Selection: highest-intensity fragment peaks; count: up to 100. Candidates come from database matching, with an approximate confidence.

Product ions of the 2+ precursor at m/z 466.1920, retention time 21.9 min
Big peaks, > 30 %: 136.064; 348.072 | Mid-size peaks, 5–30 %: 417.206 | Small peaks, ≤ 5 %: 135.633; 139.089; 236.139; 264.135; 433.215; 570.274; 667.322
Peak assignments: 417.206 -> p-H3PO4^2+, 570.274 -> y5, 264.135 -> b3-H3PO4, 667.322 -> y6, 433.215 -> y4
Assignment: S[Phospho]PPHNGSR (0.90)
PTMs: phosphorylation on S1; Molecular formula: C34H55N14O15P; Error: -1.6 ppm; Intensity explained: 8%; Bonds covered: 3 of 7; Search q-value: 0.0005; Order not shown by the fragments: S1-P2, N5-R8

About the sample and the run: The sample is from Arabidopsis thaliana. Enzyme: trypsin. Instrument used: TripleTOF 5600.